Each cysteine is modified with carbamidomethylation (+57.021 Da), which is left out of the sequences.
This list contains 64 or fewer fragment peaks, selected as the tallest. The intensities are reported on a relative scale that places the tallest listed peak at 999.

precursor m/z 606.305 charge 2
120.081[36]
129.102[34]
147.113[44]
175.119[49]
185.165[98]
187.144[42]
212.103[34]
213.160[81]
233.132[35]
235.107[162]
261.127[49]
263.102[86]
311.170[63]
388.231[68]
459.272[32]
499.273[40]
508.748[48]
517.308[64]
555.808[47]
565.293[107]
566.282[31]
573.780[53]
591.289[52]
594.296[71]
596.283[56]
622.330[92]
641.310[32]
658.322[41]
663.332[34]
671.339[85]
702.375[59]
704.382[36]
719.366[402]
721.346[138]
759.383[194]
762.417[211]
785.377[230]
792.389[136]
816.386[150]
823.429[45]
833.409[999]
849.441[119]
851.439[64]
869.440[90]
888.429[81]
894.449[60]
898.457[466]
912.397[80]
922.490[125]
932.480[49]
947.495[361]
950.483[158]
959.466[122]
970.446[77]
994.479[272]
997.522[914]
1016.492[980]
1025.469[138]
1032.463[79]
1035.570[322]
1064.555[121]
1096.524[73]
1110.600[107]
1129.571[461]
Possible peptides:
1. M(+15.99)AAAFLCNAVK - probable
PTMs: oxidation on M1 | Formula: C52H86N14O15S2 | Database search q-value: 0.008 | Source protein: RNA helicase (PPAR00522_LOCUS9962, A0A7S0YFI4) | Location: 366-376 | Observed mass: 1210.595 Da | Order not shown by the fragments: C7-V10
Peak annotations:
m/z 922.490: y8
m/z 1064.555: y10
m/z 851.439: y7
m/z 591.289: y5
m/z 147.113: y1
m/z 120.081: immonium F
m/z 704.382: y6
m/z 129.102: y1-H2O

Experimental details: The sample originates from Polytomella sp. SAG 198.80. The sample was digested using trypsin. The data come from Q Exactive HF.